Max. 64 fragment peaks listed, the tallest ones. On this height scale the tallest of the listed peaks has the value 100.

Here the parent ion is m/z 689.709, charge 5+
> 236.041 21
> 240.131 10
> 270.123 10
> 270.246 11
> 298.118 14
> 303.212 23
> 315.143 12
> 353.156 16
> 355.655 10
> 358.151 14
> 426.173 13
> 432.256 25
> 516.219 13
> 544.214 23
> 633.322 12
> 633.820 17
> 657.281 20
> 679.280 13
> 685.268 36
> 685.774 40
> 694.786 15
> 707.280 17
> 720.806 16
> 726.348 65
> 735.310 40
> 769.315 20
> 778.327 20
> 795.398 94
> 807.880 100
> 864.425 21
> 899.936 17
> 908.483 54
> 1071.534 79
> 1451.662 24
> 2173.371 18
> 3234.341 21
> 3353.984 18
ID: QWQC[Carbamidomethyl]TTHLC[Carbamidomethyl]DGVC[Carbamidomethyl]AIYGEGHYITFDEKR (confidence 0.90)
Molecular formula: C149H218N42O47S3
Peak assignments: 303.212 is y2 | 432.256 is y3 | 795.398 is y6 | 908.483 is y7 | 1071.534 is y8 | 633.322 is y10^2 | 726.348 is y12^2 | 807.880 is y13^2 | 864.425 is y14^2 | 899.936 is y15^2 | 315.143 is b2 | 298.118 is b2-NH3 | 426.173 is b3-NH3 | 685.268 is b11-H2O^2 | 685.774 is b11-NH3^2 | 735.310 is b12-NH3^2 | 358.151 is GHY internal | 633.820 is y10^2+i

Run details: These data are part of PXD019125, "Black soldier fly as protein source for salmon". The sample derives from Salmo salar. The sample: material: skin mucus; time: 7 weeks of feeding. Digested with trypsin. The measurements used Q Exactive as the mass spectrometer and HCD for fragmentation.